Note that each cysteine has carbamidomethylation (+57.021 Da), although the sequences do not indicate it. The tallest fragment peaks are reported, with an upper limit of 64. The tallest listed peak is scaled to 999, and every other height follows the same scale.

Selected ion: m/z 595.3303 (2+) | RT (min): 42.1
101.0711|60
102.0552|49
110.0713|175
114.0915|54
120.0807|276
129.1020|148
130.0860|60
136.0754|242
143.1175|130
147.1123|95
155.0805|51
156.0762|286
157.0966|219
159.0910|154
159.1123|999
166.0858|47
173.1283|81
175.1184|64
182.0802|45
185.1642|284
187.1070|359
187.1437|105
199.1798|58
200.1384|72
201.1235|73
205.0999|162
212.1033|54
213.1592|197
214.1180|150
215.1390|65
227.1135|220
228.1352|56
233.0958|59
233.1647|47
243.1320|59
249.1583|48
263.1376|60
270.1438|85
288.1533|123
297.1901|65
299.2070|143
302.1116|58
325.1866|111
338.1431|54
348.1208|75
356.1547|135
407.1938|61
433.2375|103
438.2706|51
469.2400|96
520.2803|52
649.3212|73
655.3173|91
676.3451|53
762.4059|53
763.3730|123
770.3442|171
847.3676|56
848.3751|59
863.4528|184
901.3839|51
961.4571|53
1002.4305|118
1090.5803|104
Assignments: 147.1123 (y1 +K); 407.1938 (y3 +ME); 520.2803 (y4 +I); 649.3212 (y5 +E); 762.4059 (y6 +L); 863.4528 (y7 +T); 1090.5803 (y10 +GGI); 157.0966 (b2 +VG); 214.1180 (b3 +G); 130.0860 (y1-NH3); 129.1020 (a2); 102.0552 (imm. E)
Top candidate: VGGITLEIMEK
Reliability: secure
Could also be: n/a
PTMs: none | Formula: C52H92N12O17S | Monoisotopic mass: 1188.6424 Da | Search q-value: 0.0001 | Neutral mass: 1188.646 Da | Order taken from the database: M9-E10

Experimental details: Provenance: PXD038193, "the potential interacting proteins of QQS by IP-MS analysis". Organism(s): Arabidopsis thaliana. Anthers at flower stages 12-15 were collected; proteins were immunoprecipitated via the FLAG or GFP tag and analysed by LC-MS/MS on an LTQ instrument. Conditions of this sample: material: anthers; time: flower stage 12-15; genotype: wild type; extract: anti-FLAG immunoprecipitation. Proteins were proteolysed with trypsin. The spectra come from LTQ, and fragmentation was by HCD.